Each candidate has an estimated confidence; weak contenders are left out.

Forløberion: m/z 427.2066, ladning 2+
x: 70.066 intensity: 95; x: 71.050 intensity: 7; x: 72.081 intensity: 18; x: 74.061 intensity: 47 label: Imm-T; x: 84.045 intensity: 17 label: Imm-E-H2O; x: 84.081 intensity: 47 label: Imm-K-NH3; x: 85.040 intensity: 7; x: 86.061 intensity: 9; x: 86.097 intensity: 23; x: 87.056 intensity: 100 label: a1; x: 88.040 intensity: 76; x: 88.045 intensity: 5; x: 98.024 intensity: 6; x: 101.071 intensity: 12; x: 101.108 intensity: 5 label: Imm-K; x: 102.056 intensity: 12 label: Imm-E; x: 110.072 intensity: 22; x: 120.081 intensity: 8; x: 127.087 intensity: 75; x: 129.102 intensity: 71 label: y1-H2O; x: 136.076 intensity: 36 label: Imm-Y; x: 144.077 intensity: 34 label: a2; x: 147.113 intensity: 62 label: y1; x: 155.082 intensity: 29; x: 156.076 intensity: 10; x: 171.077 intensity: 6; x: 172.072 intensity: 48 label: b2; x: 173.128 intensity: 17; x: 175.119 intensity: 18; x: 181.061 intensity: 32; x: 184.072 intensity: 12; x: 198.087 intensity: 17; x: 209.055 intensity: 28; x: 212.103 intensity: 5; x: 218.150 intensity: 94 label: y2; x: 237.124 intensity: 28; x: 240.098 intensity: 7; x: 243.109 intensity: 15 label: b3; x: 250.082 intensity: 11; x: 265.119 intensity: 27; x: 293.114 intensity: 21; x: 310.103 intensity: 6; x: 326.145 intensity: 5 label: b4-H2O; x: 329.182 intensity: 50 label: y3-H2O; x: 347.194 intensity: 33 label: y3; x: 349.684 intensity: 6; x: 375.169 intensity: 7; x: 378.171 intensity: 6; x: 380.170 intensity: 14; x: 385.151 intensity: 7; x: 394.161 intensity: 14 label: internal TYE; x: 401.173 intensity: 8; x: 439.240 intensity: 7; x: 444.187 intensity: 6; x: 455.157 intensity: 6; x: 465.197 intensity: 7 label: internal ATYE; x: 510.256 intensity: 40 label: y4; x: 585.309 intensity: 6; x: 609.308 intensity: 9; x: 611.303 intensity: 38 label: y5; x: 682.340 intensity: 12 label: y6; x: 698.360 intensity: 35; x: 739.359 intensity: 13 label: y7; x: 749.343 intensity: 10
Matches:
1) NGATYEAK (confidence 0.99)
PTMs: none
Monoisotopic mass: 852.3977 Da
Precursor error: +1.1 ppm
Intensity explained: 51%
Bond coverage: 7 of 7
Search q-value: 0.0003
Protein match: Serine protease HTRA1 (HTRA1, A0A8C0RQ32)
Species: Canis lupus
Neutral mass: 852.399 Da

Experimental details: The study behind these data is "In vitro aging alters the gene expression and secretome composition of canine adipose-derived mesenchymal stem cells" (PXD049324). The origin of the sample is Canis lupus familiaris. Recorded for this sample: strain: adipose-derived mesenchymal stem cells; material: secretome (conditioned culture medium); health: healthy donor; medium: serum-free DMEM low glucose, 48 h; extract: TCA/deoxycholate protein precipitation, trypsin digest. Enzymatic digestion was performed using trypsin. What were the spectra measured on? Q Exactive Plus.